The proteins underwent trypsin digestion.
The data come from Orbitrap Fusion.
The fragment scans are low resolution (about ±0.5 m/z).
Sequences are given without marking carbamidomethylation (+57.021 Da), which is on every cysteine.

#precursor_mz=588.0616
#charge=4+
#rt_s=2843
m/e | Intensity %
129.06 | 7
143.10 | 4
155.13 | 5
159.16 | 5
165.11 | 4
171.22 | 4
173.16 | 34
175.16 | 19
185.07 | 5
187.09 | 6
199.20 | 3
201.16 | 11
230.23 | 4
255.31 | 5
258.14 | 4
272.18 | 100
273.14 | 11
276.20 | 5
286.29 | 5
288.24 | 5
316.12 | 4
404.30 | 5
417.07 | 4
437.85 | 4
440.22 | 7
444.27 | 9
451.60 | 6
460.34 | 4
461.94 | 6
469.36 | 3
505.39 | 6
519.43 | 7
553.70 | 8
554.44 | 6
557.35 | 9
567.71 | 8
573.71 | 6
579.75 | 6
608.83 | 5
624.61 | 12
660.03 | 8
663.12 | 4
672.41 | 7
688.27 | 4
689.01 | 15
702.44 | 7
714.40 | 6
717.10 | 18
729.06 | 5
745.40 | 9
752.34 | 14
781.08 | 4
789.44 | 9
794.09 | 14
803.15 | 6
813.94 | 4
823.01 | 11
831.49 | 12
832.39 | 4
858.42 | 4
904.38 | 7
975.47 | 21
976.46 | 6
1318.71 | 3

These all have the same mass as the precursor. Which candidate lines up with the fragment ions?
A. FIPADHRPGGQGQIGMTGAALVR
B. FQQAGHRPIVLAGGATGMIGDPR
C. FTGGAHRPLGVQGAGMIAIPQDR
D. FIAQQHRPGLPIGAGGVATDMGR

Answer: B (FQQAGHRPIVLAGGATGMIGDPR).

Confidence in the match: very strong, 99%
Labelled peaks:
175.16,y1
258.14,b2-H2O
272.18,y2
276.20,b2
404.30,b3
444.27,y4
461.94,b8^2+
557.35,y5
567.71,b10^2+
624.61,b11^2+
660.03,b12^2+
714.40,y15^2+
717.10,b14^2+
745.40,y7
752.34,b15^2+
794.09,b16-H2O^2+
803.15,b16^2+
831.49,b17^2+
1318.71,b12